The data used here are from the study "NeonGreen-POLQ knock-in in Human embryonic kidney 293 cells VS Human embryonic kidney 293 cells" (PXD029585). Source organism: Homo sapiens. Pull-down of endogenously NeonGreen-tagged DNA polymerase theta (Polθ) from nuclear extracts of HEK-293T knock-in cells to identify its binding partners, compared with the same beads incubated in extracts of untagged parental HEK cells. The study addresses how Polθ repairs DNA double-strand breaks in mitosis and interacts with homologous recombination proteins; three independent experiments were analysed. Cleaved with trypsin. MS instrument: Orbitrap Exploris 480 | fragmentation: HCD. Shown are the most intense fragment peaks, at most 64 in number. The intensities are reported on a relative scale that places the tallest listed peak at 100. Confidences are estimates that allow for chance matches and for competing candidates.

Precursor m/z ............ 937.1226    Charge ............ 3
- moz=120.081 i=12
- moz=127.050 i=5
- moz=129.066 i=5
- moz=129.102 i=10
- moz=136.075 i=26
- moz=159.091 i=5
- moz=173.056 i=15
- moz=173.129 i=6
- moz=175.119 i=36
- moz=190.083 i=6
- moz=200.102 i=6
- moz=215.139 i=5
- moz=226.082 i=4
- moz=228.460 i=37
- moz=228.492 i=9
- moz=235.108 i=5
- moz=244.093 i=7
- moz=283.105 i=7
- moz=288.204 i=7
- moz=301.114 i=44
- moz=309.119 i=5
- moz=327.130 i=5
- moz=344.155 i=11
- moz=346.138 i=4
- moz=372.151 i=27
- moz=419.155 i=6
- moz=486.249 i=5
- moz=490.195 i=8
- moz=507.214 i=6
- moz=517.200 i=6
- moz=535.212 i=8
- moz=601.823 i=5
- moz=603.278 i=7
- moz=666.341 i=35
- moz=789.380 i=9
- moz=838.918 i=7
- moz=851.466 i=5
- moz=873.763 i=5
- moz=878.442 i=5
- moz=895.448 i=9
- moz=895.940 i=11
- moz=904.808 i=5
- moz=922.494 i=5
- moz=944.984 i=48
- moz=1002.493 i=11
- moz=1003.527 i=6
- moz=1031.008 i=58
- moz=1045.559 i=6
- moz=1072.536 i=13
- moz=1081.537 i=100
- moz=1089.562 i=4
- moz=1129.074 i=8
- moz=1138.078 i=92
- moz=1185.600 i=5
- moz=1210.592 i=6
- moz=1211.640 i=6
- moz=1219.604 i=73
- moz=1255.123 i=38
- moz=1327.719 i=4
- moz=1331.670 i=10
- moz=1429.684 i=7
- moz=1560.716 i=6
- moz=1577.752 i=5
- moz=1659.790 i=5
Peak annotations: 175.12 -> y1 | 1089.56 -> y8 | 601.82 -> y9 2+ | 1331.67 -> y10 | 666.34 -> y10 2+ | 1577.75 -> y12 | 789.38 -> y12 2+ | 838.92 -> y13 2+ | 895.45 -> y14 2+ | 944.98 -> y15 2+ | 1002.49 -> y16 2+ | 1031.01 -> y17 2+ | 1081.54 -> y18 2+ | 1138.08 -> y19 2+ | 1219.60 -> y20 2+ | 1255.12 -> y21 2+ | 173.06 -> b2 | 301.11 -> b3 | 372.15 -> b4 | 535.21 -> b5 | 1072.54 -> y8-NH3 | 1185.60 -> y9-NH3 | 1429.68 -> y11-NH3 | 1560.72 -> y12-NH3 | 1659.79 -> y13-NH3 | 1129.07 -> y19-H2O 2+ | 1210.59 -> y20-H2O 2+ | 283.11 -> b3-H2O | 517.20 -> b5-H2O | 344.16 -> a4 | 200.10 -> internal QA | 215.14 -> internal LT | 235.11 -> internal AY | 244.09 -> internal DQ | 120.08 -> imm. F | 136.08 -> imm. Y
Proposed peptide: GDQAYLTGDVLVMDELGYLYFRDR [0.99]
PTMs: none | Monoisotopic mass: 2808.3429 Da | Backbone bonds with an ion: 15 of 23 | From protein: Long-chain fatty acid transport protein 4 (SLC27A4, Q6P1M0) | Residues: 481-504 | Precursor neutral mass: 2808.346 Da | Order taken from the database: G1-D2, M13-D14, G17-D23